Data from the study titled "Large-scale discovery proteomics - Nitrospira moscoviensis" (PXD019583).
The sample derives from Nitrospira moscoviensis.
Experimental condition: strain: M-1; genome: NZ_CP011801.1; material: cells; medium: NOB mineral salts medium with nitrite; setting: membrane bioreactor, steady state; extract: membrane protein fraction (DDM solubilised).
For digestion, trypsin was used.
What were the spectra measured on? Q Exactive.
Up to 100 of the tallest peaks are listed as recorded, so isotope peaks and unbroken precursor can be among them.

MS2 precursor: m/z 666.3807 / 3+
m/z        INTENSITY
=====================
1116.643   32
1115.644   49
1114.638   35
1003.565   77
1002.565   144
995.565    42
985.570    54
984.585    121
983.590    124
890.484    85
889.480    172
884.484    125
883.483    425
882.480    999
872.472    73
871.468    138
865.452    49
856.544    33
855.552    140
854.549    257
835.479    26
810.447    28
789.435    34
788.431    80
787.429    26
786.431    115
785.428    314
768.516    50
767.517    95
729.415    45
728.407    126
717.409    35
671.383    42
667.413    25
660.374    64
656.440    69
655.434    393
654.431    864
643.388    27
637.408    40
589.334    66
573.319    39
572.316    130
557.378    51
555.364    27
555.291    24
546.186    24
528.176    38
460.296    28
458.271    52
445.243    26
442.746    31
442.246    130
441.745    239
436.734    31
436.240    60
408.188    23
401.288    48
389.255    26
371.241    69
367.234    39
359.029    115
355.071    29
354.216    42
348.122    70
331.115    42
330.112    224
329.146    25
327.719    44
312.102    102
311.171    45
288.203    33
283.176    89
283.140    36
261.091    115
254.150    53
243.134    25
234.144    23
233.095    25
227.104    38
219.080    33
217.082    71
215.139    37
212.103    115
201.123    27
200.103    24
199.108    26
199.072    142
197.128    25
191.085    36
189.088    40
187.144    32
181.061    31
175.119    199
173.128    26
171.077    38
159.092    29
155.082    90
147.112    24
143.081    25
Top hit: KLFAEAQTLIPGGVNSPVR 99%
Modifications: none; Molecular formula: C90H149N25O26; Theoretical neutral mass: 1996.1106 Da; Precursor error: +4.9 ppm; Matched intensity: 53%; Cleavages seen: 15 of 18; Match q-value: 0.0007; Protein match: Glutamate-1-semialdehyde 2,1-aminomutase (hemL, A0A0K2GJ57); Location: 8-26; Measured neutral mass: 1996.120 Da; Cleavage: one end was not made by the enzyme
What each peak is: 155.082 is internal PG | 175.119 is y1 | 187.144 is internal TL-CO | 197.128 is internal PV | 200.103 is internal AQ | 212.103 is internal PGG | 215.139 is internal TL | 311.171 is internal PGGV | 329.146 is internal EAQ | 354.216 is y3-NH3 | 371.241 is y3 | 389.255 is b3 | 436.240 is b8-H2O 2+ | 436.734 is b8-NH3 2+ | 441.745 is y9 2+ | 442.246 is y9 2+ iso1 | 442.746 is y9 2+ iso2 | 445.243 is b8 2+ | 458.271 is y4 | 460.296 is b4 | 555.291 is y5-NH3 | 572.316 is y5 | 573.319 is y5 iso1 | 589.334 is b5 | 660.374 is b6 | 671.383 is y6 | 728.407 is y7 | 729.415 is y7 iso1 | 785.428 is y8 | 786.431 is y8 iso1 | 787.429 is y8 iso2 | 788.431 is b7 | 789.435 is b7 iso1 | 865.452 is y9-NH3 | 871.468 is b8-H2O | 872.472 is b8-H2O iso1 | 882.480 is y9 | 883.483 is y9 iso1 | 884.484 is y9 iso2 | 889.480 is b8 | 890.484 is b8 iso1 | 995.565 is y10 | 1002.565 is b9 | 1003.565 is b9 iso1 | 1115.644 is b10 | 1116.643 is b10 iso1